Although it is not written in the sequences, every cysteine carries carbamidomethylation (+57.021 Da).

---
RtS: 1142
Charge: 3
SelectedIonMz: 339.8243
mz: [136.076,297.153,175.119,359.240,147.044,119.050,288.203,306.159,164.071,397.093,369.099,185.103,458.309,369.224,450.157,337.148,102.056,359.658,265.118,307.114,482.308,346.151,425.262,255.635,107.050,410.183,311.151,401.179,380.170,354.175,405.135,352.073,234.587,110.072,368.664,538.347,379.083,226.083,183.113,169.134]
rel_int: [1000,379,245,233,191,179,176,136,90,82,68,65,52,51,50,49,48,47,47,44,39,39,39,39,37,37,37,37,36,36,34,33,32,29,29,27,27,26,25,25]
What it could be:
  YENEVALR with an aluminium ion in place of three protons (+23.958 Da); the site is not settled: 90%
Source protein: Keratin, type I cytoskeletal 10 (KRT10, P13645); Location: 238-245; Organism: Homo sapiens; Observed mass: 1016.451 Da
Peak assignments: immonium E = 102.056, immonium Y = 136.076, y1 = 175.119, a2 = 265.118, y2 = 288.203, y5-18^2 = 297.153, y5^2 = 306.159, y6-18^2 = 354.175, y3 = 359.240, internal ENE(al)-18 = 379.083, internal ENE(al) = 397.093, y4 = 458.309

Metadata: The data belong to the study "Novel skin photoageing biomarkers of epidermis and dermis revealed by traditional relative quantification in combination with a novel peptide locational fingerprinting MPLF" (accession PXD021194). organism=Homo sapiens. Sample details: material: skin epidermis. Digestion: trypsin. The instrument was Q Exactive, and the fragmentation method was HCD.